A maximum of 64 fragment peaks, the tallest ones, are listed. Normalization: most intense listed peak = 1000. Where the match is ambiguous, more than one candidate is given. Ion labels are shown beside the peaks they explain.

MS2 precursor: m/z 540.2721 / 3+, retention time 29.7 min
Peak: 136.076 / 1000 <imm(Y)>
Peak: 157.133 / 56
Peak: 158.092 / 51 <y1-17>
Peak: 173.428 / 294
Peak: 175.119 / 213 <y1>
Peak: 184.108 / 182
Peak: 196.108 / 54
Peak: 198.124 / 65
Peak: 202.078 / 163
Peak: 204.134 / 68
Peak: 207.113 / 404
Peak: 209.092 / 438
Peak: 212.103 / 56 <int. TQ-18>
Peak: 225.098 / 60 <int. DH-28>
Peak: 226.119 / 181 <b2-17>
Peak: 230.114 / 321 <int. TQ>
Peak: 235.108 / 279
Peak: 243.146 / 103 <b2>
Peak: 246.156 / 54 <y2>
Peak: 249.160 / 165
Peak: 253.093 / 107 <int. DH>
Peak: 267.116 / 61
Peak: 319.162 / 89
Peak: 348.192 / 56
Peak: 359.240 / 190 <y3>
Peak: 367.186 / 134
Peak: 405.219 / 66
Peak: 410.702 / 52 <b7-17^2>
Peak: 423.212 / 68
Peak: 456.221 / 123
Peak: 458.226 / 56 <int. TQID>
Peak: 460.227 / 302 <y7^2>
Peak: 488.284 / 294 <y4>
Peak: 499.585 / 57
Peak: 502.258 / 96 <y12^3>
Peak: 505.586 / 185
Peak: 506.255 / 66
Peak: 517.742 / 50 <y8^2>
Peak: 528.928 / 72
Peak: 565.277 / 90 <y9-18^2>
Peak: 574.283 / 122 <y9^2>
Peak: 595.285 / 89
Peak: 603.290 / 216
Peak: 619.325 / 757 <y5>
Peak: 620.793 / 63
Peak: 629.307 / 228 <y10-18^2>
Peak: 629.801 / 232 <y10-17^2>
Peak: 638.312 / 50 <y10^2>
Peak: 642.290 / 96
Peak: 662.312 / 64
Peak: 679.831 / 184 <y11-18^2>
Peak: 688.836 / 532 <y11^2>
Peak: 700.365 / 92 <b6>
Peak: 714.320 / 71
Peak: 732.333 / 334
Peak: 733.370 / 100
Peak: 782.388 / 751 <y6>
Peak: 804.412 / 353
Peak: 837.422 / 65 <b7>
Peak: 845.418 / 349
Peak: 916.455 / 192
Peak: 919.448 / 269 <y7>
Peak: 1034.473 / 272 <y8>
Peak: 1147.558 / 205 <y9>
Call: NKTQIDHYMEIAR
Conf.: 99%
Could also be: n/a
PTMs: none; Monoisotopic mass: 1617.7933 Da; Precursor error: +0.7 ppm; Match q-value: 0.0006; Source protein: Reticulon (LOC106608589, A0ABM3F2I1); Protein positions: 202-214; Organism: Salmo salar; Order taken from the database: none

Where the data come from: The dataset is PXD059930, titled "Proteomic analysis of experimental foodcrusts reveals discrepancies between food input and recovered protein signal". Protease used: trypsin. MS instrument: Orbitrap Fusion | fragmentation: HCD.